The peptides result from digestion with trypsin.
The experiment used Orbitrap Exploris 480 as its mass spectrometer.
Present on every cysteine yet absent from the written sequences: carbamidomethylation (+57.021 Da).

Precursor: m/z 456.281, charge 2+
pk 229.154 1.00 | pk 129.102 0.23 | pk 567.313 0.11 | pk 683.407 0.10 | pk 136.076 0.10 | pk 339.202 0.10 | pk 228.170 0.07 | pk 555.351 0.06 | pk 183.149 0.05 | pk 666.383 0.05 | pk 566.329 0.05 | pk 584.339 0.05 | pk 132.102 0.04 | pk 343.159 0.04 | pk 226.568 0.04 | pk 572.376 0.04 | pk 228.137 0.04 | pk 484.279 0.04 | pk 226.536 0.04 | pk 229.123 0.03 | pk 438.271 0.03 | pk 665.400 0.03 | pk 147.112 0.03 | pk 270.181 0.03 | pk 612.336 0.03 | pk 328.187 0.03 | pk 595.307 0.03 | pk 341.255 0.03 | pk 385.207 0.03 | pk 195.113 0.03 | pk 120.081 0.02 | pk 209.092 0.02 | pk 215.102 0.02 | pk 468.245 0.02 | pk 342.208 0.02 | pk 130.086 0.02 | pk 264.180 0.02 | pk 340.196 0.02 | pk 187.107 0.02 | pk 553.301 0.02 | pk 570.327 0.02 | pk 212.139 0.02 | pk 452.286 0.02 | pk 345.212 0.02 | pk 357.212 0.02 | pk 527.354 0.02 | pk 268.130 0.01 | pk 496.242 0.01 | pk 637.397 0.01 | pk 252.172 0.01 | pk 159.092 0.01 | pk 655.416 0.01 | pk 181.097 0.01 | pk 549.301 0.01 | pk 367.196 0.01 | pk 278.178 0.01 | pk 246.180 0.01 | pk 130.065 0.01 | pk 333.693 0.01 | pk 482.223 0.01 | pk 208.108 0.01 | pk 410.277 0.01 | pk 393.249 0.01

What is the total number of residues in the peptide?
8 residues.

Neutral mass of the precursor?
910.547 Da [(m/z − 1.00728) × 2].

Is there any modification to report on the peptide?
No, nothing to report.

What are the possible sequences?
  VKIDVQPL (prob. 0.95)

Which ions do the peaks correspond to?
229.154 y2; 683.407 b6; 339.202 y3-H2O; 228.170 b2; 555.351 b5; 666.383 b6-NH3; 132.102 y1; 343.159 internal DVQ; 438.271 b4-H2O; 665.400 b6-H2O; 328.187 internal IDV; 341.255 b3; 215.102 internal DV; 342.208 b6++; 187.107 internal DV-CO; 553.301 y5-H2O; 357.212 y3; 527.354 a5; 655.416 a6; 278.178 b5++; 333.693 b6-NH3++

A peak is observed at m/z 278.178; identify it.
For m/z 278.178, the assignment is b5++: the first 5 residues (VKIDV), charge 2+.

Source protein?
ABC-type dipeptide transport system, periplasmic component (Ferpe_0761, H9UBI5), residues 472 to 479.

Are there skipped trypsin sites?
1, after K2.

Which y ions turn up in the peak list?
y1, y2 and y3.